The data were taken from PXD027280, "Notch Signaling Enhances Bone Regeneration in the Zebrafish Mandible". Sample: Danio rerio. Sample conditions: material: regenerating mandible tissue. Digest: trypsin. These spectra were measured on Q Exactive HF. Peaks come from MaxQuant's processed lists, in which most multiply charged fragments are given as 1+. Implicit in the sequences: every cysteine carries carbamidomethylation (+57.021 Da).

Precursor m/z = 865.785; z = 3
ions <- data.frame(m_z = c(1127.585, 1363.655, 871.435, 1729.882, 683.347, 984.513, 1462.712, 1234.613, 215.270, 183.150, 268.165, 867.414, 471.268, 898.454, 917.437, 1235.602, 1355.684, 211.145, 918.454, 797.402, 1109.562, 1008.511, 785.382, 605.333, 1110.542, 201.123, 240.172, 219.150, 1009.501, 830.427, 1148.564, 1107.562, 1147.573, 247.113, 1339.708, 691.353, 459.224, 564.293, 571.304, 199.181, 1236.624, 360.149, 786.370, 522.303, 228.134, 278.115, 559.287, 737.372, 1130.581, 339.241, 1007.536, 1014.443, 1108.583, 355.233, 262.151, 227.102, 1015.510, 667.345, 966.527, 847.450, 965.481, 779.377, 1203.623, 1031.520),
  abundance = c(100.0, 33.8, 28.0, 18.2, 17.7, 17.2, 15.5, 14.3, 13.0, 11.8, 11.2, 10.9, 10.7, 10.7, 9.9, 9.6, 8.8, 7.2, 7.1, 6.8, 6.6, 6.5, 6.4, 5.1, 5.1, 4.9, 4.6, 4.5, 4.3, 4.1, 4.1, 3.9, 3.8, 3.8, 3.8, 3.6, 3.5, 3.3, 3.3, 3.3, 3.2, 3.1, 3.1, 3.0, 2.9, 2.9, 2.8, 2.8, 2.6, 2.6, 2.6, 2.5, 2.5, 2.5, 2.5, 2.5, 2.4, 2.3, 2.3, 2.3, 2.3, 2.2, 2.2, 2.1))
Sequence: LIQSEPEPIYNAIPLSFPDAQPR, 90%
Mods: none | Theoretical neutral mass: 2594.3381 Da | Cleavages seen: 10 of 22 | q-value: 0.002 | Termini: one end was not made by the enzyme
Ions assigned: y4 471.268 | y6 683.347 | y7 830.427 | y8 917.437 | y8++ 459.224 | y10 1127.585 | y10++ 564.293 | b3 355.233 | b5 571.304 | b7 797.402 | b9 1007.536 | b12 1355.684 | y10-H2O 1109.562 | y10-NH3 1110.542 | a2 199.181 | int(PIYNA) 559.287